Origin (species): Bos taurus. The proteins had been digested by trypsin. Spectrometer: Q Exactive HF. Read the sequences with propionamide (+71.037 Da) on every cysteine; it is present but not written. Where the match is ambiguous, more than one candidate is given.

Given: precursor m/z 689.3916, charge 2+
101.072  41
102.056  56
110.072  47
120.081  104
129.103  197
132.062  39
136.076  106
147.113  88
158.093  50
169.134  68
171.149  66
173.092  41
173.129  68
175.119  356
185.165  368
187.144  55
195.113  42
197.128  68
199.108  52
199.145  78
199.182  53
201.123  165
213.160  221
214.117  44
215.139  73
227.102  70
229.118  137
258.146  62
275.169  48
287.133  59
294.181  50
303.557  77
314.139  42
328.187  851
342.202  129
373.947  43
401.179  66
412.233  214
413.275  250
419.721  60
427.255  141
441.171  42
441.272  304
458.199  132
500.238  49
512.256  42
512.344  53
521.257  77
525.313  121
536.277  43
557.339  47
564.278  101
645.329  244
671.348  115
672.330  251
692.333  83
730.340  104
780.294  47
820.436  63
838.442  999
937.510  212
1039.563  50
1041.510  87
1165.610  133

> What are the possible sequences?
{"VLDIVPTDIHQK": 0.99}

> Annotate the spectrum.
101.072: imm Q, 110.072: imm H, 129.103: y1-18, 147.113: y1, 169.134: internal VP-28, 185.165: a2, 197.128: internal VP, 199.108: internal PT, 201.123: internal LD-28, 213.160: b2, 229.118: internal LD, 258.146: y2-17, 275.169: y2, 328.187: b3, 342.202: internal LDI, 412.233: y3, 413.275: a4, 419.721: y7^2, 441.272: b4, 525.313: y4, 564.278: internal PTDIH, 692.333: internal PTDIHQ, 820.436: y7-18, 838.442: y7, 937.510: y8, 1165.610: y10

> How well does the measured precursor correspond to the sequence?
The expected m/z is 689.3905, making the error +1.7 ppm.

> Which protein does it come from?
Fructose-1,6-bisphosphatase 1 (FBP1, Q3SZB7), residues 303 to 314.

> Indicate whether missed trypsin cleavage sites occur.
No missed sites.

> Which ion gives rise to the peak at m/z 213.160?
m/z 213.160 corresponds to b2, i.e. the first 2 residues (VL), charge 1+.